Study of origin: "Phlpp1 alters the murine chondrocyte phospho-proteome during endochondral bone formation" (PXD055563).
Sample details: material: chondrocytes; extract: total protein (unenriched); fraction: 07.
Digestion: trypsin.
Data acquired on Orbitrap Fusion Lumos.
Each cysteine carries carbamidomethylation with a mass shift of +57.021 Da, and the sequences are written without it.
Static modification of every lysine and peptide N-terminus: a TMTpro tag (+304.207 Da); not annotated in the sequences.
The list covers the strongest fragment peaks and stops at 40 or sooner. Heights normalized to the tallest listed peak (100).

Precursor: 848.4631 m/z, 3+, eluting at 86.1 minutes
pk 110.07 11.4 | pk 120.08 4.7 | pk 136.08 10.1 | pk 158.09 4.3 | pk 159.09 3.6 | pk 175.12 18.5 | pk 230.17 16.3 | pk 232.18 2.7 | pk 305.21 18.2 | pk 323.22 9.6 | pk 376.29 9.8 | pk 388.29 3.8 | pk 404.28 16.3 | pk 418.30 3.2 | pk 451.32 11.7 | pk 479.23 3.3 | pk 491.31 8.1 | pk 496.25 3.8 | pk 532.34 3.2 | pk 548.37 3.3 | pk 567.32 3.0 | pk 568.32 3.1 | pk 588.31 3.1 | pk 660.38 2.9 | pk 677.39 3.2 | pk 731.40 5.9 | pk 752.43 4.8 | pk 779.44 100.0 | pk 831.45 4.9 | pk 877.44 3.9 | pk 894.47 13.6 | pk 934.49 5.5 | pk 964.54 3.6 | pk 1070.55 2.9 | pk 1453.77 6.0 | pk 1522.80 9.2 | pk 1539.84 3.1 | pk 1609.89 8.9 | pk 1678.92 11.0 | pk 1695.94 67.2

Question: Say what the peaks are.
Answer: y1 +R = 175.12, y4 +TGY = 496.25, y7 +GIL = 779.44, y8 +N(+0.98) = 894.47, y12 = 1609.89, y16^2 = 1070.55, b1 +V = 404.28, b2 +S = 491.31, b3 +W = 677.39, b5 +QE = 934.49, y1-17 = 158.09, y4-17 = 479.23, y8-17 = 877.44, a1 = 376.29, int. PGEKN(+0.98) = 831.45, Y immonium = 136.08, W immonium = 159.09, tag ion = 305.21

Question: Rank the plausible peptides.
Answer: VSWQEPGEKN(+0.98)GILTGYR
Confidence: 98%

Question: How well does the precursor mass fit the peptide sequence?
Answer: The m/z should be 848.4632 in theory, so the error is -0.1 ppm.

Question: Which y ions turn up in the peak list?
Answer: y1, y4, y7, y8, y12 and y16.

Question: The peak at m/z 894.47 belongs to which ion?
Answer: The annotation at m/z 894.47 is y8, which stands for the last 8 residues (NGILTGYR), charge 1+.

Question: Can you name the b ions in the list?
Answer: b1, b2, b3 and b5.